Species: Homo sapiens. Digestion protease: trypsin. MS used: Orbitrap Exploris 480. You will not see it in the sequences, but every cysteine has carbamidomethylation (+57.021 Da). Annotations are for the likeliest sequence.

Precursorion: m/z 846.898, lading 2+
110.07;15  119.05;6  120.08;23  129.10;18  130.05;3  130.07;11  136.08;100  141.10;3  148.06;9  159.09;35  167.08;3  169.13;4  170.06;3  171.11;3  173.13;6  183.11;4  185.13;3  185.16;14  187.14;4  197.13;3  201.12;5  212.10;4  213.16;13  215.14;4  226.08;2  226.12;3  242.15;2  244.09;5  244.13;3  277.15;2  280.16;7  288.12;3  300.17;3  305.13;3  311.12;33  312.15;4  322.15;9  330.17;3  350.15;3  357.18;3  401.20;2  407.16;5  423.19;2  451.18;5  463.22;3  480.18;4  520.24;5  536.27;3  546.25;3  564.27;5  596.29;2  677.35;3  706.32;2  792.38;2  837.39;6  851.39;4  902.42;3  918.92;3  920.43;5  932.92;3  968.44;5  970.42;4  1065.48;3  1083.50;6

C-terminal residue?
The residue is glutamate (E).

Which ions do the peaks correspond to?
y1+ 148.06
y2+ 311.12
b2+ 215.14
b3+ 330.17
b4+ 401.20
b5+ 564.27
b6+ 677.35
b7+ 792.38
b8+ 920.43
b9+ 1083.50
y1-H2O+ 130.05
b2-H2O+ 197.13
b3-H2O+ 312.15
b5-H2O+ 546.25
b8-H2O+ 902.42
b9-H2O+ 1065.48
a2+ 187.14
a5+ 536.27
internal DQ 244.09
internal YL 277.15
internal TDA 288.12
internal LW 300.17
internal WY-CO 322.15
internal WY 350.15
internal LDQ 357.18
internal DQY 407.16
internal TDAY 451.18
internal YLDQ 520.24
imm. Y 136.08
imm. W 159.09

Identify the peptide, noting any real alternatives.
ITDAYLDQYLWYE
Conf.: 0.99

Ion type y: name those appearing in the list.
y1 and y2.